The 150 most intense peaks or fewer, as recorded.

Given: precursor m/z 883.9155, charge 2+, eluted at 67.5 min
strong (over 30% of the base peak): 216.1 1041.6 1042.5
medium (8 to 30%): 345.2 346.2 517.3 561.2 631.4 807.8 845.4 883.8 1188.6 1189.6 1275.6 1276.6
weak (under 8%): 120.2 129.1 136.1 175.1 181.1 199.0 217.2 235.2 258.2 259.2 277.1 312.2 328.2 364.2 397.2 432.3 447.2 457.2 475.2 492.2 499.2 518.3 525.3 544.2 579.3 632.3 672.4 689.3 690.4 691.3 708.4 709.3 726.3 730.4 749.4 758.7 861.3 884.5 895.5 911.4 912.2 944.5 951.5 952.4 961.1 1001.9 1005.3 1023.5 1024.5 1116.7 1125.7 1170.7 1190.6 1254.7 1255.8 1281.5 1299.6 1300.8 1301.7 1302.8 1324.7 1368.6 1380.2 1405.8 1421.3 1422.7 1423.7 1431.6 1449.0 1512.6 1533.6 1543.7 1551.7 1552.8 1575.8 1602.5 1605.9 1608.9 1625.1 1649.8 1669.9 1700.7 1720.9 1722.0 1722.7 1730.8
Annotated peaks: 517.3 y5, 631.4 y6, 730.4 y7, 845.4 y8, 944.5 y9, 1041.6 y10, 1188.6 y11, 1275.6 y12, 1422.7 y13, 216.1 b2, 345.2 b3, 492.2 b4, 579.3 b5, 726.3 b6, 129.1 y1-H2O, 499.2 y5-H2O, 1023.5 y10-H2O, 1170.7 y11-H2O, 199.0 b2-NH3, 328.2 b3-NH3, 475.2 b4-NH3, 561.2 b5-H2O, 708.4 b6-H2O, 120.2 Imm-F, 518.3 y5 13C, 632.3 y6 13C, 1042.5 y10 13C, 1189.6 y11 13C, 1276.6 y12 13C, 1423.7 y13 13C
Candidate sequences:
1. SQEFSFPVDVNPASDK [near certain]
Modified residues: none
Backbone bonds with an ion: 10 of 15
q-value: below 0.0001
Protein's organism: Mus musculus
Stretches of unproven order: S1-Q2, P12-K16

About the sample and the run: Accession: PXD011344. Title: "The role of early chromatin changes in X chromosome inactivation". The sample analysed here came from Mus musculus. The enzyme used for digestion was trypsin. Acquisition: HCD on Orbitrap Fusion. MS2 resolution: low (0.5 m/z tolerance).